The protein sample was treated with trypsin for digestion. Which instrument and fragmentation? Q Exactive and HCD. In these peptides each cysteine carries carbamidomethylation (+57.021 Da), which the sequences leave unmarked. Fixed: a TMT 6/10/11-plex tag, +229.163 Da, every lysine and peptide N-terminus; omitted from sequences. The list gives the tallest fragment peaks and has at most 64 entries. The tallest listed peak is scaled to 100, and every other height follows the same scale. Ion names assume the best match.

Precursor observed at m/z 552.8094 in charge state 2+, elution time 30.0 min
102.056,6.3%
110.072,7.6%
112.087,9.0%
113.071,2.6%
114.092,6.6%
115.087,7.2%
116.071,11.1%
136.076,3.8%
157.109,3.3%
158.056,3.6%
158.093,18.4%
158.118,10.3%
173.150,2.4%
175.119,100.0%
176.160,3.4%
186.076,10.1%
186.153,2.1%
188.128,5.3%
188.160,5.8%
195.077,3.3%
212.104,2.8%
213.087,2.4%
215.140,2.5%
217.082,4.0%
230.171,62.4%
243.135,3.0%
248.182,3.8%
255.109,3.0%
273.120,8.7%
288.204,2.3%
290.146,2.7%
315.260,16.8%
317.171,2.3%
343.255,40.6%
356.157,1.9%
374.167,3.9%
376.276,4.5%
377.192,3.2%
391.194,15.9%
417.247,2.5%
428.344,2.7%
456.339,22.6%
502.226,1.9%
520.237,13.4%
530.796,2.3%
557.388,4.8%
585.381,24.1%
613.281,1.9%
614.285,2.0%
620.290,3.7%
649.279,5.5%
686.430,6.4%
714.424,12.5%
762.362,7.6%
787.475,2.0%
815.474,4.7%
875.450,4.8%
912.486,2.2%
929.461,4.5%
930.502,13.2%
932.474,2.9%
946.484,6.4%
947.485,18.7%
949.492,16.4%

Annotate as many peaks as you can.
imm. E 102.06 | imm. R-NH3 112.09 | y_1-H2O 157.11 | y_1-NH3 158.09 | y_1 175.12 | internal IE-CO 215.14 | internal TD 217.08 | whole tag 230.17 | internal IE 243.14 | y_2-NH3 273.12 | y_2 290.15 | a_1 315.26 | b_1 343.26 | y_3-NH3 374.17 | y_3 391.19 | a_2 428.34 | b_2 456.34 | y_4-H2O 502.23 | y_4 520.24 | a_3 557.39 | b_3 585.38 | y_5 649.28 | a_4 686.43 | b_4 714.42 | y_6 762.36 | a_5 787.48 | b_5 815.47 | b_6-H2O 912.49 | b_6 930.50

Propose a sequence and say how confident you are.
LIEETDR
Estimated confidence: confident, 99%

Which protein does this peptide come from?
Bridge-like lipid transfer protein family member 2 (Bltp2, Q5SYL3), residues 1539 to 1545.

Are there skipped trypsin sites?
No site was missed.